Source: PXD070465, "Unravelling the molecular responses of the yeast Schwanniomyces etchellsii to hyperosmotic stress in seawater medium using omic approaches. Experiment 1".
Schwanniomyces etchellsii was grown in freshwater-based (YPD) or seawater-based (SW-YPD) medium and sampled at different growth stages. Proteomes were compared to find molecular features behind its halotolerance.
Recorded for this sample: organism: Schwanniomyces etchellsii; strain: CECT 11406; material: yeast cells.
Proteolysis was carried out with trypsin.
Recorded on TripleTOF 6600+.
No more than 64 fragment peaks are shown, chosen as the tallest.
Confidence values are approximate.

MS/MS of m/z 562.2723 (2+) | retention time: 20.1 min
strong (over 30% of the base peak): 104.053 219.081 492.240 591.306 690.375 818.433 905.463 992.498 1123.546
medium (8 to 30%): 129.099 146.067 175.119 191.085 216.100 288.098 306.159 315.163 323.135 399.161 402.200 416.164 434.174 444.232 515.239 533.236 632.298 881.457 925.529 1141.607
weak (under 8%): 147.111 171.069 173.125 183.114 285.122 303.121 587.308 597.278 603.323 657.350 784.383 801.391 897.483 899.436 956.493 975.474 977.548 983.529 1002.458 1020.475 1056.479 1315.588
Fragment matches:
| m/z | ion |
|---|---|
| 175.119 | y1 +R |
| 306.159 | y2 +M |
| 492.240 | y3 +W |
| 591.306 | y4 +V |
| 690.375 | y5 +V |
| 818.433 | y6 +Q |
| 905.463 | y7 +S |
| 992.498 | y8 +S |
| 219.081 | b2 +MS |
| 434.174 | b4 +SQ |
| 533.236 | b5 +V |
| 632.298 | b6 +V |
| 444.232 | y7-H2O^2 |
| 975.474 | y8-NH3 |
| 288.098 | b3-H2O |
| 416.164 | b4-H2O |
| 191.085 | a2 |
| 315.163 | internal SQV |
| 402.200 | internal SSQV |
| 104.053 | imm(M) |
Call: MSSQVVWMR - 99%
Elemental formula: C48H78N14O13S2
Error: -1.2 ppm
Bonds covered: 8 of 8
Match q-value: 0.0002
Measured neutral mass: 1122.530 Da